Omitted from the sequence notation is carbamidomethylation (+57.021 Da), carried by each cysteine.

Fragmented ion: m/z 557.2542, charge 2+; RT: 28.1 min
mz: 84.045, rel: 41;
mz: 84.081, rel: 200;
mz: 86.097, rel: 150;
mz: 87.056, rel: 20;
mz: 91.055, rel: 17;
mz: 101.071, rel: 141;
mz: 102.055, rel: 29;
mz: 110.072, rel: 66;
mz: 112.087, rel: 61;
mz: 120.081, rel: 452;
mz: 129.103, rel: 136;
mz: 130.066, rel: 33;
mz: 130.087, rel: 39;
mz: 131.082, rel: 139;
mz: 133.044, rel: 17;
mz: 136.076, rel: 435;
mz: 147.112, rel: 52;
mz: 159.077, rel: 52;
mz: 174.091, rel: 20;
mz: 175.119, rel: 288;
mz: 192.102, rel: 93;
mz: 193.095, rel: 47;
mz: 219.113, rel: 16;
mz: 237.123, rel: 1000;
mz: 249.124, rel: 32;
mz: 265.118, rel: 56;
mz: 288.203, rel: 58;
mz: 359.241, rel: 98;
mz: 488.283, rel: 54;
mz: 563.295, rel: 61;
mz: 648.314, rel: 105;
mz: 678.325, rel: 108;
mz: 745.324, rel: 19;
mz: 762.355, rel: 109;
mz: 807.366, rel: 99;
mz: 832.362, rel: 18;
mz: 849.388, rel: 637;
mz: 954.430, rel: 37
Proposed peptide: TYSNCEAIR 99%
Modifications: only the fixed ones; Theoretical neutral mass: 1112.4921 Da; Precursor mass error: +1.6 ppm; Residues whose order the peaks leave open: T1-Y2
Assignments:
mz: 84.045, rel: 41, label: Imm-E-H2O;
mz: 84.081, rel: 200, label: ?;
mz: 86.097, rel: 150, label: Imm-L/I;
mz: 87.056, rel: 20, label: Imm-N;
mz: 91.055, rel: 17, label: ?;
mz: 101.071, rel: 141, label: ?;
mz: 102.055, rel: 29, label: Imm-E;
mz: 110.072, rel: 66, label: ?;
mz: 112.087, rel: 61, label: Imm-R-NH3;
mz: 120.081, rel: 452, label: ?;
mz: 129.103, rel: 136, label: ?;
mz: 130.066, rel: 33, label: ?;
mz: 130.087, rel: 39, label: ?;
mz: 131.082, rel: 139, label: ?;
mz: 133.044, rel: 17, label: Imm-C(cam);
mz: 136.076, rel: 435, label: Imm-Y;
mz: 147.112, rel: 52, label: ?;
mz: 159.077, rel: 52, label: ?;
mz: 174.091, rel: 20, label: ?;
mz: 175.119, rel: 288, label: y1;
mz: 192.102, rel: 93, label: ?;
mz: 193.095, rel: 47, label: ?;
mz: 219.113, rel: 16, label: ?;
mz: 237.123, rel: 1000, label: a2;
mz: 249.124, rel: 32, label: ?;
mz: 265.118, rel: 56, label: b2;
mz: 288.203, rel: 58, label: y2;
mz: 359.241, rel: 98, label: y3;
mz: 488.283, rel: 54, label: y4;
mz: 563.295, rel: 61, label: ?;
mz: 648.314, rel: 105, label: y5;
mz: 678.325, rel: 108, label: ?;
mz: 745.324, rel: 19, label: y6-NH3;
mz: 762.355, rel: 109, label: y6;
mz: 807.366, rel: 99, label: ?;
mz: 832.362, rel: 18, label: y7-NH3;
mz: 849.388, rel: 637, label: y7;
mz: 954.430, rel: 37, label: ?

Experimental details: This sample is of Arabidopsis thaliana origin. Liquid-grown seedling roots treated with NAA; DTSSP crosslinking, microsome solubilisation in CHAPS, anti-GFP magnetic bead co-IP; short SDS-PAGE, in-gel trypsin digestion; C18 nanoLC 60 min gradient, Q Exactive HF, top-12 HCD. Digestion: trypsin.